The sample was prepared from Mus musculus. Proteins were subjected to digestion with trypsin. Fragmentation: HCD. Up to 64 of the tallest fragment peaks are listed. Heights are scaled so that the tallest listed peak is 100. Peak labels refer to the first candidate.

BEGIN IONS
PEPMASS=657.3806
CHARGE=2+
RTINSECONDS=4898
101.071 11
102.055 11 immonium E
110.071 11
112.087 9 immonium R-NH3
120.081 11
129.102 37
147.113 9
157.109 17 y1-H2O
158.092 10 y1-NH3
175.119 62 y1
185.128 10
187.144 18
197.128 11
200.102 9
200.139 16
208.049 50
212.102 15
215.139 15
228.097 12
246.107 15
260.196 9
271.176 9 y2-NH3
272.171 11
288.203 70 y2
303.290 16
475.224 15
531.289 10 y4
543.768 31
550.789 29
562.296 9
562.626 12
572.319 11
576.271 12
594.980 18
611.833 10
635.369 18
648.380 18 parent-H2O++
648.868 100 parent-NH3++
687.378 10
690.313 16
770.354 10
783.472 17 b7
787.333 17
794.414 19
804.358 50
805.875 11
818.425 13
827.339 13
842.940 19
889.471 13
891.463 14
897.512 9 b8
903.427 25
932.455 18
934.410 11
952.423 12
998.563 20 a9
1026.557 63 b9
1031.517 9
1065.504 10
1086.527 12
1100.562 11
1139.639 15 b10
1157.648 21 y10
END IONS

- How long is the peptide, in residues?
  11 amino acid residues.

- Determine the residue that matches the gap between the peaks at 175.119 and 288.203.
  Measured gap 113.084 versus residue mass 113.084: a match to leucine or isoleucine (L/I).

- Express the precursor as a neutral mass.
  Take the m/z, subtract 1.00728, multiply what remains by 2, and you get 1312.747 Da.

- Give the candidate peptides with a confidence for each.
  RLLTIGENELR, probability 99%

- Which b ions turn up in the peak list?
  b7, b8, b9 and b10.

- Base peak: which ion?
  The annotation at m/z 648.868 is parent-NH3++, which stands for the whole peptide after loss of ammonia.